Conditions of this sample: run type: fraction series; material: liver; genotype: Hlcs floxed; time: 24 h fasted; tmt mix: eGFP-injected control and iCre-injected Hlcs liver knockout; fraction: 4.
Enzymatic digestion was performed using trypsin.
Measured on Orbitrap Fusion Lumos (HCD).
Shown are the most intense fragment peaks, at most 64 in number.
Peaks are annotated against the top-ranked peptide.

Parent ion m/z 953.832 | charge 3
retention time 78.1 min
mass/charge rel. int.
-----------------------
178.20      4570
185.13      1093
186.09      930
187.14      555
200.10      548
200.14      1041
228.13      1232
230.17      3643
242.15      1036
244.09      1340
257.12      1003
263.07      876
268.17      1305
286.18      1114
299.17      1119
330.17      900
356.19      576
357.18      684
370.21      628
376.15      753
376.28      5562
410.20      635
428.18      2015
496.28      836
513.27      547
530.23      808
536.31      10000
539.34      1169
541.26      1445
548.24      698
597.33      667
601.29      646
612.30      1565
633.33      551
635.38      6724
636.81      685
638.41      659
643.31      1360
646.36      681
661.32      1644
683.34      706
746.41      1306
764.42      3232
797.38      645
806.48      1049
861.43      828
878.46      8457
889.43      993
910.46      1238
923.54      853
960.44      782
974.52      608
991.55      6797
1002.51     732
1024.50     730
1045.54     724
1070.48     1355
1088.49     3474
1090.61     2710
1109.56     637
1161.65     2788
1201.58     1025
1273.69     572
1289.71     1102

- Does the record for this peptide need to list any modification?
  Yes. What should be reported: oxidation on M6, carbamidomethylation on C23 and a TMT 6/10/11-plex tag on K24.

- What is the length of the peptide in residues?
  Its length is 24 residues.

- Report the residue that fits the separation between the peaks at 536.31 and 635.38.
  The interval measures 99.07 and matches valine (V), residue mass 99.07.

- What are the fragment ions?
  185.13: b2 | 186.09: internal AN | 200.10: internal QA | 200.14: internal NL-CO | 228.13: internal NL | 230.17: whole tag | 242.15: internal QI | 244.09: internal DQ | 257.12: internal AAN | 263.07: internal DM(+15.99) | 268.17: b3-H2O | 286.18: b3 | 299.17: internal ANL | 330.17: internal TLD | 356.19: internal NLQ | 357.18: internal DQI | 370.21: internal IAAN | 376.15: internal LDM(+15.99) | 376.28: y1 | 428.18: internal PSDQ | 496.28: y6++ | 536.31: y2 | 541.26: internal PSDQI | 597.33: b6-CH4SO | 612.30: internal PSDQIA | 633.33: a6 | 635.38: y3 | 643.31: b6-H2O | 661.32: b6 | 746.41: y4-H2O | 764.42: y4 | 861.43: y5-NH3 | 878.46: y5 | 960.44: b9 | 974.52: y6-NH3 | 991.55: y6 | 1024.50: b10-CH4SO | 1070.48: b10-H2O | 1088.49: b10 | 1090.61: y7 | 1161.65: y8 | 1201.58: b11 | 1289.71: y9

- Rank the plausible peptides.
  IATLDM(+15.99)PSDQIAANLQAVINEVC(+57.02)K(+229.16) [firm]

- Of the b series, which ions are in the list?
  b2, b3, b6, b9, b10 and b11.

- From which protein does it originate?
  Large ribosomal subunit protein uL1m (Mrpl1, Q99N96), residues 262 to 285.

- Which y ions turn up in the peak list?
  y1, y2, y3, y4, y5, y6, y7, y8 and y9.